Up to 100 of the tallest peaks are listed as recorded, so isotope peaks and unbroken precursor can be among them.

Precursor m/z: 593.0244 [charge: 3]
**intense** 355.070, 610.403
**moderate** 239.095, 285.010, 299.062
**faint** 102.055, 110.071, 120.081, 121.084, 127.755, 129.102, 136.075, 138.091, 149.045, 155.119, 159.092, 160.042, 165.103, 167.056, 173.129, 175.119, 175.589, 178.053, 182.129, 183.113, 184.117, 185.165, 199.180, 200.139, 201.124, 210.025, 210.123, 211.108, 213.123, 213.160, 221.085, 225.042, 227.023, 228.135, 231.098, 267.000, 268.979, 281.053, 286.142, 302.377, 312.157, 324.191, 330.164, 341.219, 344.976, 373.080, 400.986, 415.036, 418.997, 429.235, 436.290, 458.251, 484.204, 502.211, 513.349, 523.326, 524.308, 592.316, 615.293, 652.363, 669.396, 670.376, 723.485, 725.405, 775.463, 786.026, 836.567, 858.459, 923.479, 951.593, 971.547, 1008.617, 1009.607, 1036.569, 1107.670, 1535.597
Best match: QVIVTEVGDILPPLKR
Chance of being right: 0.99
Mods: none
Monoisotopic mass: 1776.0509 Da
Error: +0.3 ppm
Intensity explained: 32%
Precursor neutral mass: 1776.051 Da
Order not shown by the fragments: Q1-V2, T5-E6, P13-K15
Interpreted peaks: 610.403: y5+, 200.139: a2+, 723.485: y6+, 923.479: b9-H2O+, 1008.617: y9+, 175.119: y1+, 513.349: y4+, 228.135: b2+, 836.567: y7+, 1107.670: y10+, 652.363: b6-H2O+, 330.164: int(VTE), 324.191: b3-NH3+, 210.123: b2-H2O+, 312.157: int(VTE-H2O), 951.593: y8+, 1036.569: b10-H2O+, 436.290: int(PPLK), 341.219: b3+, 524.308: b5-NH3+, 670.376: b6+, 669.396: y12++, 775.463: y14++, 429.235: int(VTEV), 523.326: b5-H2O+, 102.055: imm(E), 211.108: b2-NH3+

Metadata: Digest: trypsin. Data were collected on Orbitrap Fusion. Multiply charged fragments may be listed at their singly charged m/z, since the data were charge-deconvoluted.